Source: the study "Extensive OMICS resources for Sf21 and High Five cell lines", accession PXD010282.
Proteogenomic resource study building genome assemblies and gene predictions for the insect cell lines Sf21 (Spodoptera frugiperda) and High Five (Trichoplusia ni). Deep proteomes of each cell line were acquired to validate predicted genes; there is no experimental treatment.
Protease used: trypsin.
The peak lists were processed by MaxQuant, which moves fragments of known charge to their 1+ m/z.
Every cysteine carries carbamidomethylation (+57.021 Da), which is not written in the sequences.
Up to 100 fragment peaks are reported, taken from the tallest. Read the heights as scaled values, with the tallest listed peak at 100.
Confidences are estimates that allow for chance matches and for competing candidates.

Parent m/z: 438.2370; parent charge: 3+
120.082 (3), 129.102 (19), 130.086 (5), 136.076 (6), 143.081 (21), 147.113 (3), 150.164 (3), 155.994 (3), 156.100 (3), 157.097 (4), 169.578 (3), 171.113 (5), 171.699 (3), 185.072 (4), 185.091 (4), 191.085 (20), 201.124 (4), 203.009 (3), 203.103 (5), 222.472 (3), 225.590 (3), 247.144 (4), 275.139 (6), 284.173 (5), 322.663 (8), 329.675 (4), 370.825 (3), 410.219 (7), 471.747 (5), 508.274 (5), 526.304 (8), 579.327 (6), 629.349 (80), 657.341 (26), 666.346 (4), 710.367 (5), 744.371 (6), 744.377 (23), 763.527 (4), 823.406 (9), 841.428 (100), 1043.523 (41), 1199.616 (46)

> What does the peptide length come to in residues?
A total of 13 residues.

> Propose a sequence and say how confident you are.
1. LGVTTPN[Deamidated]GGSRPR, high

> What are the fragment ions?
129.102,internal GV-CO
157.097,internal GV
171.113,b2
185.091,internal TT-H2O
201.124,internal VT
203.103,internal TT
471.747,y9++
629.349,y6
666.346,b7-H2O
744.377,y7
841.428,y8
1043.523,y10
1199.616,y12

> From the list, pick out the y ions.
y6, y7, y8, y9, y10 and y12.